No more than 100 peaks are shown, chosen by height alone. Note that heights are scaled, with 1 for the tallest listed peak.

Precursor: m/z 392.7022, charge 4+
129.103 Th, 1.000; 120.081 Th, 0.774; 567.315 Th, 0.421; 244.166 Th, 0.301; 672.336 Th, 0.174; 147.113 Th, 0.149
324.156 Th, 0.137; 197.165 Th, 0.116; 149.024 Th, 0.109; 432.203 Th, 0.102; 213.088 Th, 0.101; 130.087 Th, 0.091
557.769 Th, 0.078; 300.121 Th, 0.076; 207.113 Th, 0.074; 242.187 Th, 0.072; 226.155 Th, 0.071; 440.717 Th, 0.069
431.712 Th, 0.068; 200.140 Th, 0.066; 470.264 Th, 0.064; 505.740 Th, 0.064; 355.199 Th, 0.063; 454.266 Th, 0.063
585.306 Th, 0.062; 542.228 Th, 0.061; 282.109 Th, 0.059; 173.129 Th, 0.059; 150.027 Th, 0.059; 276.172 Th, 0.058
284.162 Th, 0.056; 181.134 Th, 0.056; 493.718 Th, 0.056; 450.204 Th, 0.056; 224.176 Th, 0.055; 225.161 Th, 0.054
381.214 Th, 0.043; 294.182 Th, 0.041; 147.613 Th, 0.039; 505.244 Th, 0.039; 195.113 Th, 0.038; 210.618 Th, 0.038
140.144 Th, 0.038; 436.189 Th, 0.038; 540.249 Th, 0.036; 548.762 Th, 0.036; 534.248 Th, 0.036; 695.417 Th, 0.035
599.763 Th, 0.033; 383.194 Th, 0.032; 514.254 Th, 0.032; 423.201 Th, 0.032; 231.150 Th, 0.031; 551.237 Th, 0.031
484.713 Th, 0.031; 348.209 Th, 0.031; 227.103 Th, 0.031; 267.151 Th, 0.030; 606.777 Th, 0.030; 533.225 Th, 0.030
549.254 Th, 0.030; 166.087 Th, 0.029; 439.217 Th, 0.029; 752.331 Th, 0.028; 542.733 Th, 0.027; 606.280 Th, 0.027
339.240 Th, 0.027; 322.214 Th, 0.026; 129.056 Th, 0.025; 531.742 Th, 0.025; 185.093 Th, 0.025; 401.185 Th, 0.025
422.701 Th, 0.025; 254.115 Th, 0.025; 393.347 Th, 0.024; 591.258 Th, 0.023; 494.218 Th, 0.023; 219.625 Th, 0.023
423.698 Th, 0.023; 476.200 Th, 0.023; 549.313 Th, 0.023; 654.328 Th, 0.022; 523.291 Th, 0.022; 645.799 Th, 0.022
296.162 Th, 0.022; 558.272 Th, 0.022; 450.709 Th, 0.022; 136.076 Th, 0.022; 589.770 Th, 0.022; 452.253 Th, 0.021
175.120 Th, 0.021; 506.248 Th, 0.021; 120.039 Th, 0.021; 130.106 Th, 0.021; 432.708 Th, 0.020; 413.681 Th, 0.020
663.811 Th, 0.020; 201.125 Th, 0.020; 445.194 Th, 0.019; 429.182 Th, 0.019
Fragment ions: none made
Call: unassigned
Measured neutral mass: 1566.780 Da

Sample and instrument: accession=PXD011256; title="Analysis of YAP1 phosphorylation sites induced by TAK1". The sample derives from Homo sapiens. Experimental condition: strain: HEK293T; material: cells; genotype: Flag-YAP with HA-TAK1 kinase-dead overexpression; extract: anti-Flag immunoprecipitate (YAP). Protein digestion was performed with trypsin. These are HCD spectra acquired on LTQ Orbitrap Elite.